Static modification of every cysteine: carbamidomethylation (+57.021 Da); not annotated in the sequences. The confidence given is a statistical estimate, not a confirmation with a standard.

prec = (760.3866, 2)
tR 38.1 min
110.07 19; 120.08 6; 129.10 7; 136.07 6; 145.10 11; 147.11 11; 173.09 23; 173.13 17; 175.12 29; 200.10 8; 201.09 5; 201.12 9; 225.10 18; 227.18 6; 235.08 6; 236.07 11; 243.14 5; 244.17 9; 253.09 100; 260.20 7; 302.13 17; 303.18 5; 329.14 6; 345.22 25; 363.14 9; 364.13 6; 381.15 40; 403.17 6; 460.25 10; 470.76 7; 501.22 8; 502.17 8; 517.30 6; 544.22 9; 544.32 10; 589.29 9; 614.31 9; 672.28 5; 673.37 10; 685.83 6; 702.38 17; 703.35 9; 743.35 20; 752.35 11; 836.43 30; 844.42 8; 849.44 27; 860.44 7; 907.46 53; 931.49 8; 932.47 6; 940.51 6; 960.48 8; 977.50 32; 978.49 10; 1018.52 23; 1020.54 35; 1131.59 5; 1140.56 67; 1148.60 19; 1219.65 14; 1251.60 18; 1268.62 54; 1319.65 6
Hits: {"SLSDVSAEDIQSLR": 0.90}
Modifications: none | Elemental formula: C62H106N18O26 | Cleavages seen: 5 of 13 | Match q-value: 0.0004 | From protein: LIM domain 7 (LMO7, A0A3Q1M7E1) | Residues: 793-806 | Protein's organism: Bos taurus
Annotated peaks:
* 173.13 = a2
* 175.12 = y1
* 201.12 = b2
* 589.29 = b6
* 860.44 = y7
* 931.49 = y8
* 1018.52 = y9
* 1319.65 = y12
Further peaks fit a co-eluting peptide: DHQYQFLEDAVR/2 at m/z 760.86, with b2 253.09, y3 345.22, b3 381.15, y4 460.25, b4 544.22, y6 702.38, y7 849.44, y8 977.50, y9 1140.56, y10 1268.62

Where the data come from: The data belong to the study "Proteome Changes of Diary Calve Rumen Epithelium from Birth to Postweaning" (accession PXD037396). Sample source (organism): Bos taurus. Sample details: strain: Holstein; material: rumen epithelium. The enzyme used for digestion was trypsin. Instrument: Q Exactive HF, HCD.